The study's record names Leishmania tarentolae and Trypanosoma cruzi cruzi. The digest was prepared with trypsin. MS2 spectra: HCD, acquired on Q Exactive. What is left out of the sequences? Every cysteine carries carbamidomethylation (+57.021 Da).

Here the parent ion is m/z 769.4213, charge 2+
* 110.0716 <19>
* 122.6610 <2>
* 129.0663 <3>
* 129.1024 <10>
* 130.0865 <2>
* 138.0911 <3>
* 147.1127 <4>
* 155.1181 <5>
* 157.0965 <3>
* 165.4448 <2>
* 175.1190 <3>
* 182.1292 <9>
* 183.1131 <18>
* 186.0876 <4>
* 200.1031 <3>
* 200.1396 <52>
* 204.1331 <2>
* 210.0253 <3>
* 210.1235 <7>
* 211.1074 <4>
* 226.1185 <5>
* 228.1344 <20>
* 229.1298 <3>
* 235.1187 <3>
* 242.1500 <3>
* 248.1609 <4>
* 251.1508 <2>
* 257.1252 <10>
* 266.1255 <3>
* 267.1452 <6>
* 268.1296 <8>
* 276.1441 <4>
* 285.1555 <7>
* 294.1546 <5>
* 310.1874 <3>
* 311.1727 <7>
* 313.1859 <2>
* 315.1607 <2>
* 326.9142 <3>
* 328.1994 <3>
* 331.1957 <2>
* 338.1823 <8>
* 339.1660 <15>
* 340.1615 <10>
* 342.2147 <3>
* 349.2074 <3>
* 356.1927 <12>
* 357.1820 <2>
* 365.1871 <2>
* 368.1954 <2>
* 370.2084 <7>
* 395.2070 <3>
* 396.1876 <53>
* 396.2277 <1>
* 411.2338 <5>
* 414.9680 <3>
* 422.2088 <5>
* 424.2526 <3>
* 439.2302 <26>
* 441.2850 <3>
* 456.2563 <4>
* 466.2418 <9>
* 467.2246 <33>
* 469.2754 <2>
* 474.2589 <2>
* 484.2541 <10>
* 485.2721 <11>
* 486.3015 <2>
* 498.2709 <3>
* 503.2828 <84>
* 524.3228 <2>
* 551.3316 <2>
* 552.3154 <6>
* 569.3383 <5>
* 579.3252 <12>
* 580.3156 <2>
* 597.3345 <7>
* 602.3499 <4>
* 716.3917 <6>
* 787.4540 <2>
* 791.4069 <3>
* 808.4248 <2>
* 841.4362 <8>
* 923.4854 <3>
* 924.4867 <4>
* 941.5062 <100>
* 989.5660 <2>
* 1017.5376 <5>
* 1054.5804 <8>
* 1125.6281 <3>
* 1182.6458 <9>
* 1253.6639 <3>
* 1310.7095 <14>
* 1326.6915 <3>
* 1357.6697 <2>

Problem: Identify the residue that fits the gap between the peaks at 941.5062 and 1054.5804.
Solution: It works out to 113.0742, which fits leucine or isoleucine (L/I) (residue mass 113.0841).

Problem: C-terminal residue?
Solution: K = lysine.

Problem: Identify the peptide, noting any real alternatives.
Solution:
1) QVGAGAIPQNVPGTTK: 99%

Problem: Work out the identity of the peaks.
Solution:
int(GA): 129.07
y1-H2O: 129.10
y1-NH3: 130.09
y1: 147.11
int(VG): 157.10
int(GAG): 186.09
int(AGA): 200.10
a2: 200.14
b2-H2O: 210.12
b2-NH3: 211.11
int(PQ): 226.12
b2: 228.13
int(GAI): 242.15
y2: 248.16
int(GAGA): 257.13
b3-H2O: 267.15
b3-NH3: 268.13
b3: 285.16
int(NVP): 311.17
int(AGAI): 313.19
a4: 328.20
y3-H2O: 331.20
b4-H2O: 338.18
b4-NH3: 339.17
int(PQN): 340.16
y3: 349.21
b4: 356.19
int(NVPG): 368.20
b5-H2O: 395.21
b5-NH3: 396.19
int(PQNV): 439.23
a6: 456.26
b6-H2O: 466.24
b6-NH3: 467.22
b6: 484.25
y5-H2O: 485.27
y5: 503.28
a7: 569.34
b7-H2O: 579.33
b7-NH3: 580.32
b7: 597.33
y6: 602.35
y7: 716.39
y9-H2O: 923.49
y9-NH3: 924.49
y9: 941.51
b11-H2O: 1017.54
y10: 1054.58
y11: 1125.63
y12: 1182.65
y14: 1310.71

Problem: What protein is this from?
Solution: Uncharacterized protein (LtaPh_3549900, A0A640KU21, Leishmania tarentolae), residues 53 to 68.

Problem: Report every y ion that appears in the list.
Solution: y1, y2, y3, y5, y6, y7, y9, y10, y11, y12 and y14.